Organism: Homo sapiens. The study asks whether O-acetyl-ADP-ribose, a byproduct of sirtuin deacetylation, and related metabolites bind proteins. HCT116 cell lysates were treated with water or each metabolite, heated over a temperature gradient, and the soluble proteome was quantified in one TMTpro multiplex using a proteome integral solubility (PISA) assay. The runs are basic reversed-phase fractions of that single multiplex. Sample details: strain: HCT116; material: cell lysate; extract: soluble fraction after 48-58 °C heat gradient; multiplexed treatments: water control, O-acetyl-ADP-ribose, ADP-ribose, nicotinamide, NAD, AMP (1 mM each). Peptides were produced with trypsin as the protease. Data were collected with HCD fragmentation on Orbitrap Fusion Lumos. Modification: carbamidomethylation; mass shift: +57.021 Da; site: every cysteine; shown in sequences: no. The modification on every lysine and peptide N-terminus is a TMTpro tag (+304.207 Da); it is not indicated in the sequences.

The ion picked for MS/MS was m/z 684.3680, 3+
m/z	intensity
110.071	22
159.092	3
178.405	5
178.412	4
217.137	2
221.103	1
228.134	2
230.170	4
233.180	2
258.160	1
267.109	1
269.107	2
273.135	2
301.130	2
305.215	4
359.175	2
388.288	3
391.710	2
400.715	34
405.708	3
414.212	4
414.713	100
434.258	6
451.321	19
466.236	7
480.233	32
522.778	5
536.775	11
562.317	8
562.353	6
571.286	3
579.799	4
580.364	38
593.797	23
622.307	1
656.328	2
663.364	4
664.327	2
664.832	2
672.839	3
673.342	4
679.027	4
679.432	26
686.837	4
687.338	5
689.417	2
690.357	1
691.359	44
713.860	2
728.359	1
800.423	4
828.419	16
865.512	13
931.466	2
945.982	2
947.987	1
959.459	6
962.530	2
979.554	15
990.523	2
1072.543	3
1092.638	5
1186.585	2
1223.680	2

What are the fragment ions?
[(451.321, "y1 +K"), (580.364, "y2 +E"), (679.432, "y3 +V"), (865.512, "y4 +W"), (979.554, "y5 +N"), (1092.638, "y6 +I"), (1223.680, "y7 +M"), (434.258, "b1 +E"), (562.317, "b2 +Q"), (691.359, "b3 +E"), (828.419, "b4 +H"), (414.713, "b4(2+)"), (959.459, "b5 +M"), (480.233, "b5(2+)"), (1072.543, "b6 +I"), (536.775, "b6(2+)"), (1186.585, "b7 +N"), (593.797, "b7(2+)"), (686.837, "b8(2+) +W"), (562.353, "y2-H2O"), (962.530, "y5-NH3"), (800.423, "y10-H2O(2+)"), (405.708, "b4-H2O(2+)"), (663.364, "a3"), (931.466, "a5"), (228.134, "int IN"), (267.109, "int EH"), (269.107, "int HM"), (273.135, "int NW-CO"), (301.130, "int NW"), (359.175, "int MIN"), (414.212, "int INW"), (110.071, "Imm-H"), (159.092, "Imm-W"), (305.215, "whole tag"), (687.338, "b8(2+) isotope")]

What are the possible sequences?
EQEHMINWVEK (0.99)

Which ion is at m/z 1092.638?
The ion y6 accounts for m/z 1092.638: the last 6 residues (INWVEK), charge 1+.

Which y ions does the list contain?
y1, y2, y3, y4, y5, y6 and y7.

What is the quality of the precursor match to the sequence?
Calculated m/z: 684.3674; error: +0.9 ppm.